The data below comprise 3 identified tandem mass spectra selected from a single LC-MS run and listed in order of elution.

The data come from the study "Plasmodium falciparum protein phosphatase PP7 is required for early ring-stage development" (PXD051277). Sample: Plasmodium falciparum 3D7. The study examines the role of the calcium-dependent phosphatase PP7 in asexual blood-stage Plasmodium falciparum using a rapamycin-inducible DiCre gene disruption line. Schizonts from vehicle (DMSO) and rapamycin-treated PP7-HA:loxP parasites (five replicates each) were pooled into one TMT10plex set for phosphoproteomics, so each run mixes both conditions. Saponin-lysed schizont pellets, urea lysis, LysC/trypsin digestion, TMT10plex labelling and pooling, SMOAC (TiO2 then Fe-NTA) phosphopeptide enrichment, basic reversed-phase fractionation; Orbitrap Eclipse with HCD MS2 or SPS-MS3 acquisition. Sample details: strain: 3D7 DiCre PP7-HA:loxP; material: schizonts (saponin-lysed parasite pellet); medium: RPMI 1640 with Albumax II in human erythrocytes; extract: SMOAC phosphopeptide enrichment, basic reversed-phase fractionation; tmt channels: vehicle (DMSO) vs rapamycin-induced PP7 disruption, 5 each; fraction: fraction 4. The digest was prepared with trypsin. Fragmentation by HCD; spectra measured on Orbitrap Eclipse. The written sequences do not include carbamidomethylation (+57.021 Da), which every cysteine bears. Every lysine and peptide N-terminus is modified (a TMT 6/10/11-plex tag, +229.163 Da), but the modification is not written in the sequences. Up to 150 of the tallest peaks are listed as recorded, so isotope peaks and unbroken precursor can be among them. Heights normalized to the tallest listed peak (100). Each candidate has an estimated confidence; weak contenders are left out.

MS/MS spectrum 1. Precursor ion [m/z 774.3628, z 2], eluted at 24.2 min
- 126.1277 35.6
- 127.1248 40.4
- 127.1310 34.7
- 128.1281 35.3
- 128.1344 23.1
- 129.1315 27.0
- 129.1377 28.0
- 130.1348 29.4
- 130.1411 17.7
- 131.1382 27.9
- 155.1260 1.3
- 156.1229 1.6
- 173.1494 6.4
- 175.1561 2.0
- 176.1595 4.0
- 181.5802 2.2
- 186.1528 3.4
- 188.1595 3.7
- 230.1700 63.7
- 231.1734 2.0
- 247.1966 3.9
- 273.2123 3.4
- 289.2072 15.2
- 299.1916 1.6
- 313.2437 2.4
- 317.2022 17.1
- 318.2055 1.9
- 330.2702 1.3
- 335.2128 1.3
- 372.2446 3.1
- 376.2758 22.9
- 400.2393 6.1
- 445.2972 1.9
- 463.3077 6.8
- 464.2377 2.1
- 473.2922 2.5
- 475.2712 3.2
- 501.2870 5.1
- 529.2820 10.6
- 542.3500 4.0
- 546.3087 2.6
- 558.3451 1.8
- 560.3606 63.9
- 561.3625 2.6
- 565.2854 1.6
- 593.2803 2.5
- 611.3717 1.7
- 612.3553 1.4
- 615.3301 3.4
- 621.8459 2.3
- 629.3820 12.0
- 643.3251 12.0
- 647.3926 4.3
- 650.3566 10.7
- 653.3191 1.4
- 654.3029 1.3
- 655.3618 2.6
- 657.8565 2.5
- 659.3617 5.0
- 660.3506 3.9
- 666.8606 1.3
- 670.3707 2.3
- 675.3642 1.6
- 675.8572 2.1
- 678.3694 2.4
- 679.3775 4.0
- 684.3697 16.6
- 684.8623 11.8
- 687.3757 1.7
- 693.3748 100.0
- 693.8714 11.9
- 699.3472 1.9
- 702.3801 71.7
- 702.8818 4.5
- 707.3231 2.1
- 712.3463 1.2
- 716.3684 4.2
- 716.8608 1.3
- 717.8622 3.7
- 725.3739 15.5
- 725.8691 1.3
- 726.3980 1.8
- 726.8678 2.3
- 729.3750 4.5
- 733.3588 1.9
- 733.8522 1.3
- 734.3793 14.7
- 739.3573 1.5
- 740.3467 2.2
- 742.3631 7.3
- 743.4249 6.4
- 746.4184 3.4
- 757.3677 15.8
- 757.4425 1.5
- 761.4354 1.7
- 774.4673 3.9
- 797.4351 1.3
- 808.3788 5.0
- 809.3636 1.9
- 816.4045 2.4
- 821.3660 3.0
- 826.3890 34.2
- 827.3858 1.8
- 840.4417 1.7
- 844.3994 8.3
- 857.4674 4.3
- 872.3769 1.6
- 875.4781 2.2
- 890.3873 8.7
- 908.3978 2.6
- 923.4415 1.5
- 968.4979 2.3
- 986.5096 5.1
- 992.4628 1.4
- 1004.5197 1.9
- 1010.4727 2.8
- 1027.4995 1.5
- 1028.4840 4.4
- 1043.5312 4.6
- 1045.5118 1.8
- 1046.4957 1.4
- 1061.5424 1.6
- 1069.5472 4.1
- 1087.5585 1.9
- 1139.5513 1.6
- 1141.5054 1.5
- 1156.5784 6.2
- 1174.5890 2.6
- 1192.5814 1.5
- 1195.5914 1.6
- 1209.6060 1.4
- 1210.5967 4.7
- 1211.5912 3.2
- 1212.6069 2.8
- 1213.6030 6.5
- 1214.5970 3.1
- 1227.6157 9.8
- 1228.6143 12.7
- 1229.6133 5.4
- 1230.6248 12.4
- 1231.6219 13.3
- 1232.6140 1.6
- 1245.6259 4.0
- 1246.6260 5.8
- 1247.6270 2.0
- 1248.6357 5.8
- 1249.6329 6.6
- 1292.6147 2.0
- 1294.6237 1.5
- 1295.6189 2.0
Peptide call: SM[Oxidation]ENNS[Phospho]PSK (prob. 99%)
Neutral mass: 1546.711 Da
Peak annotations: reporter at 126.1277, reporter at 127.1248, reporter at 127.1310, reporter at 128.1281, reporter at 128.1344, reporter at 129.1315, reporter at 129.1377, reporter at 130.1348, reporter at 130.1411, reporter at 131.1382, whole tag at 230.1700, whole tag isotope at 231.1734, a1 at 289.2072, b1 at 317.2022, b1 isotope at 318.2055, y1 at 376.2758, b2-CH4SO at 400.2393, y2-H2O at 445.2972, y2 at 463.3077, b2 at 464.2377, b3-CH4SO at 529.2820, y3-H2O at 542.3500, y3 at 560.3606, y3 isotope at 561.3625, a3 at 565.2854, b3 at 593.2803, y4-H3PO4 at 629.3820, b4-CH4SO at 643.3251, b4 at 707.3231, prec-H3PO4++ at 725.3739, prec-H3PO4++ isotope at 725.8691, prec-CH4SO++ at 742.3631, y5-H3PO4 at 743.4249, b5-CH4SO at 757.3677, b5 at 821.3660, y6-H3PO4 at 857.4674, b6-H3PO4 at 890.3873, y7-H3PO4 at 986.5096

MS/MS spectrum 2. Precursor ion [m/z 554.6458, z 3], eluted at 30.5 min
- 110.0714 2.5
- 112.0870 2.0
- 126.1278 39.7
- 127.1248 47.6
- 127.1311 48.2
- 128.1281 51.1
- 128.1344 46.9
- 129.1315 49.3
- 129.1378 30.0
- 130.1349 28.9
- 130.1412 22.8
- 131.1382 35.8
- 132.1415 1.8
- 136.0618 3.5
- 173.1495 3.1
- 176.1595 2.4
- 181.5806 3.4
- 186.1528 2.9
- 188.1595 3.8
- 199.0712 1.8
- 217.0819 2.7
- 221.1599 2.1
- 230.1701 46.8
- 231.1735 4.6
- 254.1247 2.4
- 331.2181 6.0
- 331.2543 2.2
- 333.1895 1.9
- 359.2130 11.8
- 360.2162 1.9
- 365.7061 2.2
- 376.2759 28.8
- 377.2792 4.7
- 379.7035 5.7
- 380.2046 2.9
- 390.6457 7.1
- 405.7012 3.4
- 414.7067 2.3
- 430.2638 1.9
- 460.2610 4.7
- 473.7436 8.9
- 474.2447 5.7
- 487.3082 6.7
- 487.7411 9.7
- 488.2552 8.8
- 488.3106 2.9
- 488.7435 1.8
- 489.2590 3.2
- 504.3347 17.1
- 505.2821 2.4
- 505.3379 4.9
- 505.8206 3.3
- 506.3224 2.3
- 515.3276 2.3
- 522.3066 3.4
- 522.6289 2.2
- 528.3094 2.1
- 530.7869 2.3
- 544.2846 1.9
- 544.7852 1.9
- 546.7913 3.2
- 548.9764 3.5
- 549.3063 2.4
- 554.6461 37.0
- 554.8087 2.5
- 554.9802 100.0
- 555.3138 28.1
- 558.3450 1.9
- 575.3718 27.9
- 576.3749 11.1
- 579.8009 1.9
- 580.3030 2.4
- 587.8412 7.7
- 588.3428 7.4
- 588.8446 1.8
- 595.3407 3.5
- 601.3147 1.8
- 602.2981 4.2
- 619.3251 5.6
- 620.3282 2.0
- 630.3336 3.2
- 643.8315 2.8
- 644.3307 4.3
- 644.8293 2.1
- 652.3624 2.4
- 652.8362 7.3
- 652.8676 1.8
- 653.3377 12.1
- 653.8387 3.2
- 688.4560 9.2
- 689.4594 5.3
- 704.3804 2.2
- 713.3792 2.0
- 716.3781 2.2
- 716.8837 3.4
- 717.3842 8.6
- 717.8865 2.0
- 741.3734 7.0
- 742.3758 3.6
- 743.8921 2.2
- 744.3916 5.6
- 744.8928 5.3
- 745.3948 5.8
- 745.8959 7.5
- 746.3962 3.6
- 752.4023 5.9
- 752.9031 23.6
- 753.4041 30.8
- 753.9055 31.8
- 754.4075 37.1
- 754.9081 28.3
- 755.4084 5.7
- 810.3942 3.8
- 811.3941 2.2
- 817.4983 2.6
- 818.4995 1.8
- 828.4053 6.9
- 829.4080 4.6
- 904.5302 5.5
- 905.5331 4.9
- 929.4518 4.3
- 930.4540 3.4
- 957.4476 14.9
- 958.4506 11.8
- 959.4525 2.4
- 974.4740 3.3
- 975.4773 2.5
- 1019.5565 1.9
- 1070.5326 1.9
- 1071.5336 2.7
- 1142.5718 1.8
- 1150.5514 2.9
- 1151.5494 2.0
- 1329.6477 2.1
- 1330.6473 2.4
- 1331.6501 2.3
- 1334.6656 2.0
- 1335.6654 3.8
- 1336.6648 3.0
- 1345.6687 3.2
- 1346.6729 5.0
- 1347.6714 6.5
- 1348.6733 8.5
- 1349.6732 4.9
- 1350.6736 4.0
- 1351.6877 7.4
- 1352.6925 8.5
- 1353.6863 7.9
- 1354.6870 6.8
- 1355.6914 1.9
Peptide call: EENRSEIAQK (prob. 99%)
Neutral mass: 1660.916 Da
Peak annotations: imm(R-NH3) at 112.0870, reporter at 126.1278, reporter at 127.1248, reporter at 127.1311, reporter at 128.1281, reporter at 128.1344, reporter at 129.1315, reporter at 129.1378, reporter at 130.1349, reporter at 130.1412, reporter at 131.1382, reporter isotope at 132.1415, whole tag at 230.1701, whole tag isotope at 231.1735, a1 at 331.2181, b1 at 359.2130, b1 isotope at 360.2162, y1 at 376.2759, y1 isotope at 377.2792, b4++ at 379.7035, b4++ isotope at 380.2046, b5-NH3++ at 414.7067, a2 at 460.2610, y2-NH3 at 487.3082, b6++ at 487.7411, b2 at 488.2552, y2-NH3 isotope at 488.3106, b2 isotope at 489.2590, y2 at 504.3347, y2 isotope at 505.3379, y7-NH3++ at 522.3066, b7++ at 544.2846, b7++ isotope at 544.7852, prec+++ at 554.6461, y3-NH3 at 558.3450, y3 at 575.3718, y3 isotope at 576.3749, b8++ at 579.8009, b8++ isotope at 580.3030, y8++ at 587.8412, y8++ isotope at 588.3428, y8++ 2nd isotope at 588.8446, b3 at 602.2981, b9++ at 643.8315, b9++ isotope at 644.3307, b9++ 2nd isotope at 644.8293, y9++ at 652.3624, y9++ isotope at 652.8676, y4 at 688.4560, y4 isotope at 689.4594, b4-NH3 at 741.3734, b4-NH3 isotope at 742.3758, y5 at 817.4983, y5 isotope at 818.4995, b5-NH3 at 828.4053, b5-NH3 isotope at 829.4080, y6 at 904.5302, y6 isotope at 905.5331, b6-NH3 at 957.4476, b6-NH3 isotope at 958.4506, b6-NH3 2nd isotope at 959.4525, b6 at 974.4740, b6 isotope at 975.4773, b7-NH3 at 1070.5326

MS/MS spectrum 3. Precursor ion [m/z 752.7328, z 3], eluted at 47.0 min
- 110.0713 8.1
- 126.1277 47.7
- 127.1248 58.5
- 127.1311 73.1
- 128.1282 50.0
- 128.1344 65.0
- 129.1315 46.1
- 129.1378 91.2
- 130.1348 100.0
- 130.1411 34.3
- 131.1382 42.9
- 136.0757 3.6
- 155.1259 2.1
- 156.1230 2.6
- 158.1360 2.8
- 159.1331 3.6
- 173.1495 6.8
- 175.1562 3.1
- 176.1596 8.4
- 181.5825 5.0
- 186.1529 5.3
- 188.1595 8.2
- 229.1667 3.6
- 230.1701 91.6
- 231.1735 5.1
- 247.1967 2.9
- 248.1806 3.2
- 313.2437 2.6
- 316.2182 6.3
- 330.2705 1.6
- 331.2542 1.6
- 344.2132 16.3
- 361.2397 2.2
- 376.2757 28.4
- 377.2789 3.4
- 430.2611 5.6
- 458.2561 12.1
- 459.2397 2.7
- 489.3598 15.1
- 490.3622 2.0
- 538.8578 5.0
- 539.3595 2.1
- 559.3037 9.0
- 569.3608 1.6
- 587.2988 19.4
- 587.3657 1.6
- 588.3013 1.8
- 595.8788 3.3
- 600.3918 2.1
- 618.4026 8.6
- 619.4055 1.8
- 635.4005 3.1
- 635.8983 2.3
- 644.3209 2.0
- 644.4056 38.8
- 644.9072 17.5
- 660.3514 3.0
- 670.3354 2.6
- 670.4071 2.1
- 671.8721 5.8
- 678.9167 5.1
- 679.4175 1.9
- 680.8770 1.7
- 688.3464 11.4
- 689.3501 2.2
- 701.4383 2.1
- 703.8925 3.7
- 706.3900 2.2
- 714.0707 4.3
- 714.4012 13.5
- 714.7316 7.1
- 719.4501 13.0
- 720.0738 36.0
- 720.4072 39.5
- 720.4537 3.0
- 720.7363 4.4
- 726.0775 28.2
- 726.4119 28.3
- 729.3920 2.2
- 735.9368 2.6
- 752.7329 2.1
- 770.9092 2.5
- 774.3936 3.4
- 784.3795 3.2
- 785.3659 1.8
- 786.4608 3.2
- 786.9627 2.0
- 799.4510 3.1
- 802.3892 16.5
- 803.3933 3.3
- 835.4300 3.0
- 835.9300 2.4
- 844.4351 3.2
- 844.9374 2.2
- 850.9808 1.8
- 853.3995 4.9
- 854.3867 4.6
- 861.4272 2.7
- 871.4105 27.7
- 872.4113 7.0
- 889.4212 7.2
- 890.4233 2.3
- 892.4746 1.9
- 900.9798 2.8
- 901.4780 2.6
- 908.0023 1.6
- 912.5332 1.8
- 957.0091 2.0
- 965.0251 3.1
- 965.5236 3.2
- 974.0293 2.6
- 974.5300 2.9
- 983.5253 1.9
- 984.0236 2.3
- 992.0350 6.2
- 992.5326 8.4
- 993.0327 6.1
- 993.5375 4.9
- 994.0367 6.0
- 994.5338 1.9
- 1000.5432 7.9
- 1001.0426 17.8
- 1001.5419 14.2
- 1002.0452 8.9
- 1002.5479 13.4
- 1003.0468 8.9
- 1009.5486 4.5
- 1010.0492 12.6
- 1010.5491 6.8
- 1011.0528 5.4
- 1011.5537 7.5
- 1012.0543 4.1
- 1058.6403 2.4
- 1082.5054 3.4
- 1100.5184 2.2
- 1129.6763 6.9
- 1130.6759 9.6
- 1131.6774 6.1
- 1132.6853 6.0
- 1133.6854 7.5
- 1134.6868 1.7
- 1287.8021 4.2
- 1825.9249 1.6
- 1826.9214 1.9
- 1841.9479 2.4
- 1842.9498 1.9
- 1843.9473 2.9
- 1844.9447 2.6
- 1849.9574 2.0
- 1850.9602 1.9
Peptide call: NNETNS[Phospho]PNKTELK (prob. 99%)
Neutral mass: 2255.177 Da
Peak annotations: reporter at 126.1277, reporter at 127.1248, reporter at 127.1311, reporter at 128.1282, reporter at 128.1344, reporter at 129.1315, reporter at 129.1378, reporter at 130.1348, reporter at 130.1411, reporter at 131.1382, whole tag at 230.1701, whole tag isotope at 231.1735, a1 at 316.2182, b1 at 344.2132, y1 at 376.2757, y1 isotope at 377.2789, a2 at 430.2611, b2 at 458.2561, y2 at 489.3598, y2 isotope at 490.3622, y5++ at 538.8578, y5++ isotope at 539.3595, a3 at 559.3037, internal PNK at 569.3608, b3 at 587.2988, y6-NH3++ at 587.3657, b3 isotope at 588.3013, y6++ at 595.8788, y3-H2O at 600.3918, y3 at 618.4026, y3 isotope at 619.4055, y7-H2O++ at 635.4005, y7-H2O++ isotope at 635.8983, y7++ at 644.4056, y7++ isotope at 644.9072, a4 at 660.3514, b4-H2O at 670.3354, internal PNKT at 670.4071, y8-H3PO4++ at 678.9167, y8-H3PO4++ isotope at 679.4175, b4 at 688.3464, b4 isotope at 689.3501, y4-H2O at 701.4383, y4 at 719.4501, prec-H3PO4+++ at 720.0738, prec-H3PO4+++ isotope at 720.4072, y4 isotope at 720.4537, prec-H3PO4+++ 2nd isotope at 720.7363, y9-H3PO4++ at 735.9368, prec+++ at 752.7329, b10-H3PO4++ at 770.9092, a5 at 774.3936, b5-H2O at 784.3795, b5-NH3 at 785.3659, y10-H3PO4++ at 786.4608, y10-H3PO4++ isotope at 786.9627, internal PNKTE at 799.4510, b5 at 802.3892, b5 isotope at 803.3933, b11-H3PO4++ at 835.4300, b11-H3PO4++ isotope at 835.9300, y11-H3PO4++ at 850.9808, b6-H3PO4 at 871.4105, b6-H3PO4 isotope at 872.4113, y12-H3PO4++ at 908.0023, internal PNKTEL at 912.5332, b8-H3PO4 at 1082.5054, y7 at 1287.8021